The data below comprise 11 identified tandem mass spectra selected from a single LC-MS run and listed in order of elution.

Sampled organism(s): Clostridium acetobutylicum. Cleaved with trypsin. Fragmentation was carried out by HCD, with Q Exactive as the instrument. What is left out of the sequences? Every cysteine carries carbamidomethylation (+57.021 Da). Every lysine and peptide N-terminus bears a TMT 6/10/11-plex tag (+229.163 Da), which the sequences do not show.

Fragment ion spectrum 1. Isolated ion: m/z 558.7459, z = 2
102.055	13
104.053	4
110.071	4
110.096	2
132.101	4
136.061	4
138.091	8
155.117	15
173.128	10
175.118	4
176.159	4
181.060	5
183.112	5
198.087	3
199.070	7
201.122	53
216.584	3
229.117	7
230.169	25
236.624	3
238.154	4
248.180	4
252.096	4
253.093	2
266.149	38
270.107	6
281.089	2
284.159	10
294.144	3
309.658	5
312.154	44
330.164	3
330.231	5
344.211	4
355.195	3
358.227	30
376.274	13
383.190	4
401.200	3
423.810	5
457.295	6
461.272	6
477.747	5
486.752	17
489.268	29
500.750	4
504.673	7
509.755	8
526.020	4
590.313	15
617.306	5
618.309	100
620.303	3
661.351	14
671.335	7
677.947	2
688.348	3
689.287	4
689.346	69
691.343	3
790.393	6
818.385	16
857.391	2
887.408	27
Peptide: QMEAES(ph)I, probability 99%
Elemental formula: C40[13C]4H75N9[15N]O19PS
Share of listed intensity explained: 60%
Bond coverage: 6 of 6
Protein match: Alpha-S1-casein (CSN1S1, P02662)
Assigned peaks: 102.06 = imm E, 104.05 = imm M, 132.10 = y1, 201.12 = y2-H3PO4, 230.17 = whole tag, 281.09 = y2-H2O, 330.16 = y3-H3PO4, 330.23 = a1, 358.23 = b1, 401.20 = y4-H3PO4, 461.27 = a2, 489.27 = b2, 509.76 = precursor-H3PO4++, 590.31 = a3, 618.31 = b3, 661.35 = a4, 671.34 = b4-H2O, 689.35 = b4, 790.39 = a5, 818.39 = b5, 887.41 = b6-H3PO4

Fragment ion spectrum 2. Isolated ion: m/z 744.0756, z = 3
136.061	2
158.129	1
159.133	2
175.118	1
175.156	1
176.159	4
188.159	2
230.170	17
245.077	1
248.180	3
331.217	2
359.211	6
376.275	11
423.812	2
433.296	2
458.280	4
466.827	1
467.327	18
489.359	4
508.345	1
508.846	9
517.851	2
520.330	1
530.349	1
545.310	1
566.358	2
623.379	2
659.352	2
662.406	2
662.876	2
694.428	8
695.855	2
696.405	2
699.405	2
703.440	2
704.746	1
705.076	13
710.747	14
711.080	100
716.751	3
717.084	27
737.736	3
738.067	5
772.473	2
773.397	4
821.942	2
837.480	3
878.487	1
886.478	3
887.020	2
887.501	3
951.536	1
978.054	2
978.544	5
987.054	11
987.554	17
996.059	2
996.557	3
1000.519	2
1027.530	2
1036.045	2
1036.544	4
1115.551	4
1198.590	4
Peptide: EVSNNINDT(ph)SKLK isolated at M+1, probability 95%; EVSNNINDTS(ph)KLK isolated at M+1, probability 5%
Positional isomers that this scan does not fully resolve.
Elemental formula: C84[13C]12H165N21[15N]3O33P
Share of listed intensity explained: 57%
Bond coverage: 12 of 12
Protein match: non-specific serine/threonine protein kinase (CA_C0404, Q97LZ6)
Assigned peaks for the leading candidate: 230.17 = whole tag, 331.22 = a1, 359.21 = b1, 376.28 = y1, 423.81 = y3++, 458.28 = b2, 467.33 = y4++, 489.36 = y2, 508.85 = y5-H3PO4++, 545.31 = b3, 566.36 = y6-H3PO4++, 623.38 = y7-H3PO4++, 659.35 = b4, 711.08 = precursor-H3PO4+++, 737.74 = precursor-H2O+++, 738.07 = precursor-NH3+++, 773.40 = b5, 821.94 = b11-H3PO4++, 837.48 = y11-H3PO4++, 878.49 = b12-H3PO4++, 886.48 = b6, 887.02 = y12-H3PO4++, 1000.52 = b7, 1115.55 = b8, 1198.59 = b9-H3PO4

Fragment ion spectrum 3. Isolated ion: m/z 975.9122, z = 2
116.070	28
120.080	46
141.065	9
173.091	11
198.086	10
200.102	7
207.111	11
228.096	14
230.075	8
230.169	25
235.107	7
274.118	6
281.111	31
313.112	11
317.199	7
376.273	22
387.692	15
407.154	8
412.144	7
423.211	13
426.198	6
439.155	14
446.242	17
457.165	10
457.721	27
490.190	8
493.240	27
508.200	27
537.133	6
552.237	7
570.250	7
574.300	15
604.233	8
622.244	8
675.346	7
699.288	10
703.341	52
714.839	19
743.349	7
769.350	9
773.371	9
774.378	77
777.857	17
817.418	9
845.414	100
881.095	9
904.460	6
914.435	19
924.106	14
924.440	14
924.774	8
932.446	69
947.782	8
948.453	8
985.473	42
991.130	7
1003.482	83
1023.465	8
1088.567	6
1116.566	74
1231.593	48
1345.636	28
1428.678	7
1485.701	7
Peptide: SEQEAASALDNT(ph)GSFD, probability 95%
Elemental formula: C74[13C]4H121N19[15N]O36P
Share of listed intensity explained: 66%
Bond coverage: 12 of 15
Protein match: Cell division protein FtsZ (ftsZ, Q97IE9)
Assigned peaks: 120.08 = imm F, 207.11 = internal SF-CO, 230.08 = internal DN, 230.17 = whole tag, 235.11 = internal SF, 281.11 = y2, 317.20 = b1, 407.15 = y4-H2O, 446.24 = b2, 508.20 = y5-H3PO4, 574.30 = b3, 622.24 = y6-H3PO4, 675.35 = a4, 703.34 = b4, 774.38 = b5, 817.42 = a6, 845.41 = b6, 914.44 = b7-H2O, 932.45 = b7, 985.47 = b8-H2O, 1003.48 = b8, 1088.57 = a9, 1116.57 = b9, 1231.59 = b10, 1345.64 = b11, 1428.68 = b12-H3PO4, 1485.70 = b13-H3PO4

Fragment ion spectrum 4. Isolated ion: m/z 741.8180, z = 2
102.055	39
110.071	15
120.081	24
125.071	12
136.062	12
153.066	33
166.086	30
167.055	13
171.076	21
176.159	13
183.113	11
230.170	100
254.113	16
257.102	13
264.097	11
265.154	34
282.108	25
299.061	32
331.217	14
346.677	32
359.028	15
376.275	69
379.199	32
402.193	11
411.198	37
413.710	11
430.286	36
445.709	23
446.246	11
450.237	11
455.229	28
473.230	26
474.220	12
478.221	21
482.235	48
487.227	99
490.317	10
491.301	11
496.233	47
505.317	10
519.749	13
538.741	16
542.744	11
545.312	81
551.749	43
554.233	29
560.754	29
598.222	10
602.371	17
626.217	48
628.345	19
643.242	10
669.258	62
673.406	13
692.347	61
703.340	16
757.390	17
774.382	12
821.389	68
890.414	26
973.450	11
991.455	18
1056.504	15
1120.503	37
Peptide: TVDM(ox)ES(ph)TEVF, probability 85%; TVDM(ox)EST(ph)EVF, probability 10%
Positional isomers that this scan does not fully resolve.
Elemental formula: C57[13C]4H97N11[15N]O26PS
Share of listed intensity explained: 34%
Bond coverage: 7 of 9
Protein match: Alpha-S2-casein (CSN1S2, P02663)
Assigned peaks for the leading candidate: 102.06 = imm E, 120.08 = imm F, 166.09 = y1, 230.17 = whole tag, 265.15 = y2, 331.22 = b1, 430.29 = b2, 545.31 = b3, 628.35 = b4-CH4SO, 692.35 = b4, 757.39 = b5-CH4SO, 821.39 = b5, 890.41 = b6-H3PO4, 991.46 = b7-H3PO4, 1120.50 = b8-H3PO4

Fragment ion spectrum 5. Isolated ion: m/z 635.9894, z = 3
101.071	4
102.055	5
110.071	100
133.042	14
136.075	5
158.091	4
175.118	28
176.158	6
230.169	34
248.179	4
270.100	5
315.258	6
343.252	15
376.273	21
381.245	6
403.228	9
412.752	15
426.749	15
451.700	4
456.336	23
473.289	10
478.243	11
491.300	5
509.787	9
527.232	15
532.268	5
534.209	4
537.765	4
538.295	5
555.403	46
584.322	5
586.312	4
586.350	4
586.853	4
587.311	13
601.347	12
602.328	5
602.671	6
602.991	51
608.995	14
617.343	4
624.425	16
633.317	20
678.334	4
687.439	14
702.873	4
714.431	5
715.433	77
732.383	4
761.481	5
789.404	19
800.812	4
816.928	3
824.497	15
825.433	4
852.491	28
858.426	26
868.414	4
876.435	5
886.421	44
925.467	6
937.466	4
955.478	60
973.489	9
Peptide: ILVCHPS(ph)GVTEVER isolated at M+1, probability 99%
Elemental formula: C76[13C]4H135N21[15N]O27PS
Share of listed intensity explained: 71%
Bond coverage: 11 of 13
Protein match: Cell shape-determining protein MreB (mreB, Q97JN1)
Assigned peaks: 102.06 = imm E, 110.07 = imm H, 133.04 = imm C(cam), 158.09 = y1-NH3, 175.12 = y1, 230.17 = whole tag, 315.26 = a1, 343.25 = b1, 403.23 = y3, 426.75 = b5++, 456.34 = b2, 478.24 = y9-H3PO4++, 509.79 = b7-H3PO4++, 527.23 = y9++, 532.27 = y4, 538.30 = b8-H3PO4++, 555.40 = b3, 602.99 = precursor-H3PO4+++, 633.32 = y5, 678.33 = b10-H2O++, 687.44 = a4, 702.87 = b11-H3PO4++, 715.43 = b4, 732.38 = y6, 789.40 = y7, 816.93 = b13-H3PO4++, 824.50 = a5, 852.49 = b5, 858.43 = y8-H3PO4, 955.48 = y9-H3PO4

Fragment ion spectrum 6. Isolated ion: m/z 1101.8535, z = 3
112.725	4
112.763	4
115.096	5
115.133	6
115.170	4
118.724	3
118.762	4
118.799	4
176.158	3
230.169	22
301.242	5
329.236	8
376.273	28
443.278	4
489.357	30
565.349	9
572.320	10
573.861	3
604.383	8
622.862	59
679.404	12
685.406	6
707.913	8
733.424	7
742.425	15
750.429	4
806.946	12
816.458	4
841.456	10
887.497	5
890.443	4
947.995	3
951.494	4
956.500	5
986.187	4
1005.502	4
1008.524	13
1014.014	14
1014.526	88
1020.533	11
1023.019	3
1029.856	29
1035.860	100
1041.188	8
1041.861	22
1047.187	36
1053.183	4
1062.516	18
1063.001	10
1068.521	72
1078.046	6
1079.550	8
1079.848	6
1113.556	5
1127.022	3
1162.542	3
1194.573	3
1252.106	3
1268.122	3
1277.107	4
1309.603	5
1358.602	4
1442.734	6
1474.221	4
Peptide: VNELSKDIGS(ph)ES(ph)TEDQAM(ox)EDIK isolated at M+2, probability 90%; VNELSKDIGS(ph)EST(ph)EDQAM(ox)EDIK isolated at M+2, probability 5%
Positional isomers that this scan does not fully resolve.
Elemental formula: C123[13C]12H226N29[15N]3O56P2S
Share of listed intensity explained: 44%
Bond coverage: 15 of 21
Protein match: Alpha-S1-casein (CSN1S1, P02662)
Assigned peaks for the leading candidate: 230.17 = whole tag, 301.24 = a1, 329.24 = b1, 376.27 = y1, 443.28 = b2, 489.36 = y2, 565.35 = b6++, 572.32 = b3, 604.38 = y3, 622.86 = b7++, 679.40 = b8++, 685.41 = b4, 707.91 = b9++, 733.42 = y4, 742.43 = b10-H3PO4++, 806.95 = b11-H3PO4++, 816.46 = y5-CH4SO, 887.50 = y6-CH4SO, 890.44 = b12-H3PO4++, 951.49 = y6, 1063.00 = b15-H3PO4++, 1068.52 = precursor-H3PO4+++, 1079.55 = y7, 1079.85 = precursor-CH4SO+++, 1127.02 = b16-H3PO4++, 1162.54 = b17-H3PO4++, 1194.57 = y8

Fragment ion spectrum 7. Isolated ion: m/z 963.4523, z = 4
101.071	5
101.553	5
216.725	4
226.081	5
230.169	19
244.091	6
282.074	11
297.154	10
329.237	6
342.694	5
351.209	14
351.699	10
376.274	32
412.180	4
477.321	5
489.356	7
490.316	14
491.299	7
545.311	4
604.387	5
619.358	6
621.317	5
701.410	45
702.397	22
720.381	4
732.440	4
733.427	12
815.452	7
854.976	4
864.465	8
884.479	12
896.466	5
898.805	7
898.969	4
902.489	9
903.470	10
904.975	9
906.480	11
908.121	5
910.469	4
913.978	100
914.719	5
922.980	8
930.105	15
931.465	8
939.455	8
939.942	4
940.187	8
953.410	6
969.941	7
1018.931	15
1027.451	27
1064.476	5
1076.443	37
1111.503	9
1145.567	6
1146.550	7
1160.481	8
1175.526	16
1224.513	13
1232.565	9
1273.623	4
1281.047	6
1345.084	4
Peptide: NNYVNDDEEFT(ph)RVMDP(ox)AQIQNESNPNNK isolated at M+1, probability 90%
Elemental formula: C152[13C]8H248N43[15N]2O61PS
Share of listed intensity explained: 39%
Bond coverage: 13 of 27
Protein match: Probable serine/threonine-protein kinase CA_C1728 (CA_C1728, Q97IC2)
Assigned peaks: 101.07 = imm Q, 230.17 = whole tag, 342.69 = y4-NH3++, 351.21 = y4++, 376.27 = y1, 490.32 = y2, 621.32 = b3, 701.41 = y4, 720.38 = b4, 815.45 = y5, 884.48 = y6-H2O, 902.49 = y6, 953.41 = b13++, 969.94 = b14-H3PO4++, 1018.93 = b14++, 1027.45 = b15-H3PO4++, 1064.48 = b7, 1076.44 = b15++, 1145.57 = y8, 1273.62 = y9

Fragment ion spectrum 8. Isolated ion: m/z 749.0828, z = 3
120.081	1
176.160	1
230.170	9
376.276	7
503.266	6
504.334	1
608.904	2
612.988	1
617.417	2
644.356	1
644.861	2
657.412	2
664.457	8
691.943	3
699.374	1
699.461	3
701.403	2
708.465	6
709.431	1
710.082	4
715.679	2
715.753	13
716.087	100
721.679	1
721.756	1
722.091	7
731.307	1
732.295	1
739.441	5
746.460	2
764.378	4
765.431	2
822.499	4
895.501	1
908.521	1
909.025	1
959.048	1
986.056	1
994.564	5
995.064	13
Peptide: TGDFNPS(ph)KLELQK isolated at M+1, probability 99%
Elemental formula: C89[13C]12H166N20[15N]3O31P
Share of listed intensity explained: 63%
Bond coverage: 7 of 12
Protein match: Pyruvate kinase (pyk, O08309)
Assigned peaks: 120.08 = imm F, 230.17 = whole tag, 376.28 = y1, 503.27 = b3, 504.33 = y2, 608.90 = y6++, 617.42 = y3, 644.36 = b8-H3PO4++, 644.86 = b8-H3PO4++ isotope, 691.94 = y8-H3PO4++, 716.09 = precursor-H3PO4+++, 746.46 = y4, 764.38 = b5, 822.50 = y10-H3PO4++, 908.52 = y12-H3PO4++, 909.03 = y12-H3PO4++ isotope

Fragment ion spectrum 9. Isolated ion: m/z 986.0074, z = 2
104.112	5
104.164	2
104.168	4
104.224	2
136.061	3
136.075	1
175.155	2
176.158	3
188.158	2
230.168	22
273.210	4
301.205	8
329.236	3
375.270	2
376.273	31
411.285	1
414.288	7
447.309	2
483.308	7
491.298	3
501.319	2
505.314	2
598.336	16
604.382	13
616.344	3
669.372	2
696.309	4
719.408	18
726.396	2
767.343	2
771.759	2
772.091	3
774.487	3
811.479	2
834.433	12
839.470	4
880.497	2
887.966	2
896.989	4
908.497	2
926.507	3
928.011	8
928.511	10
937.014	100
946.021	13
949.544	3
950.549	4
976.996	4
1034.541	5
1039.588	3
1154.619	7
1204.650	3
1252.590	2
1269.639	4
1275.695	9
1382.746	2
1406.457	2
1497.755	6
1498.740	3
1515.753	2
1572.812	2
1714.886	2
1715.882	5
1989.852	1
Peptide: ALSDAGLS(ph)IN(deam)DIDK, probability 90%
Elemental formula: C76[13C]8H142N17[15N]2O32P
Share of listed intensity explained: 69%
Bond coverage: 9 of 13
Protein match: Chaperone protein DnaK (dnaK, P30721)
Assigned peaks: 230.17 = whole tag, 273.21 = a1, 301.21 = b1, 376.27 = y1, 414.29 = b2, 483.31 = b3-H2O, 491.30 = y2, 501.32 = b3, 598.34 = b4-H2O, 604.38 = y3, 616.34 = b4, 669.37 = b5-H2O, 719.41 = y4, 726.40 = b6-H2O, 834.43 = y5, 839.47 = b7-H2O, 926.51 = b8-H3PO4, 937.01 = precursor-H3PO4++, 977.00 = precursor-H2O++, 1039.59 = b9-H3PO4, 1154.62 = b10-H3PO4, 1252.59 = b10, 1269.64 = b11-H3PO4, 1497.76 = b13-H3PO4, 1572.81 = y13-H3PO4

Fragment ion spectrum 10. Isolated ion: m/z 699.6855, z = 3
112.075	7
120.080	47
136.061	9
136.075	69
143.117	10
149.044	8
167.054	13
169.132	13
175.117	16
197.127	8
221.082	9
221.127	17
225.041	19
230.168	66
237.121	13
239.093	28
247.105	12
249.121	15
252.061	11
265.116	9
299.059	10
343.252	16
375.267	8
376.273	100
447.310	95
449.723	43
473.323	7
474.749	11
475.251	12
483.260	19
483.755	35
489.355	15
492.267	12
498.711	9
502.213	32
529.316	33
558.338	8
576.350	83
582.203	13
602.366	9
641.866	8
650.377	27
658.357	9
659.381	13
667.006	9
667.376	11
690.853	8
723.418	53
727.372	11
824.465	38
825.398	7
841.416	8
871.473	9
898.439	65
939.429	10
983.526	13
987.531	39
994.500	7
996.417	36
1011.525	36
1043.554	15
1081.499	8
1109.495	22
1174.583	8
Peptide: LADES(ph)NGIYTFEAK isolated at M+1, probability 99%
Elemental formula: C85[13C]8H145N18[15N]2O32P
Share of listed intensity explained: 64%
Bond coverage: 10 of 13
Protein match: ABC transporter, ATP-binding protein (CA_C0147, Q97MP5)
Assigned peaks: 120.08 = imm F, 136.08 = imm Y, 221.13 = internal TF-CO, 230.17 = whole tag, 237.12 = internal YT-CO, 247.11 = internal YT-H2O, 249.12 = internal TF, 265.12 = internal YT, 343.25 = b1, 376.27 = y1, 447.31 = y2, 529.32 = b3, 558.34 = y3-H2O, 576.35 = y3, 658.36 = b4, 723.42 = y4, 727.37 = b5-H3PO4, 824.47 = y5, 841.42 = b6-H3PO4, 898.44 = b7-H3PO4, 987.53 = y6, 996.42 = b7, 1011.53 = b8-H3PO4, 1081.50 = a8, 1109.50 = b8, 1174.58 = b9-H3PO4

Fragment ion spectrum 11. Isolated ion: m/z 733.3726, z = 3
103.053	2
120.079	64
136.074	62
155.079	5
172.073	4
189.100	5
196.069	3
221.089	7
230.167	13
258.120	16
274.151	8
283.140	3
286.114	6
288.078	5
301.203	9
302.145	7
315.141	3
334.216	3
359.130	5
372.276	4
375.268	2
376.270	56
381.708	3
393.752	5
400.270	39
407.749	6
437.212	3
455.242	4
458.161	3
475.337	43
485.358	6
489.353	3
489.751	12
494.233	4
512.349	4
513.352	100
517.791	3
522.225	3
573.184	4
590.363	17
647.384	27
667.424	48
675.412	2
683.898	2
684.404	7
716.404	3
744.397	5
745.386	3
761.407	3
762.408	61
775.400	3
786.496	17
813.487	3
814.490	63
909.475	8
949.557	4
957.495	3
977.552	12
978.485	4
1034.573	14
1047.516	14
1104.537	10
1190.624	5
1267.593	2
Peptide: AVIPGFYGS(ph)SFN(deam)GDVK isolated at M+1, probability 90%
Elemental formula: C93[13C]8H152N19[15N]2O31P
Share of listed intensity explained: 83%
Bond coverage: 13 of 15
Protein match: Aspartokinase (CA_C0278, Q97MC0)
Assigned peaks: 120.08 = imm F, 136.07 = imm Y, 155.08 = internal PG, 221.09 = internal YG, 230.17 = whole tag, 288.08 = internal N(deam)GD, 301.20 = b1, 302.15 = internal PGF, 372.28 = a2, 376.27 = y1, 381.71 = y5++, 400.27 = b2, 455.24 = y6++, 475.34 = y2, 485.36 = a3, 489.75 = y7-H2O++, 513.35 = b3, 522.23 = internal PGFYG, 590.36 = y3, 647.38 = y4, 667.42 = b5, 744.40 = y5-H2O, 745.39 = y5-NH3, 762.41 = y5, 786.50 = a6, 814.49 = b6, 909.48 = y6, 949.56 = a7, 977.55 = b7, 1034.57 = b8, 1190.62 = b10-H3PO4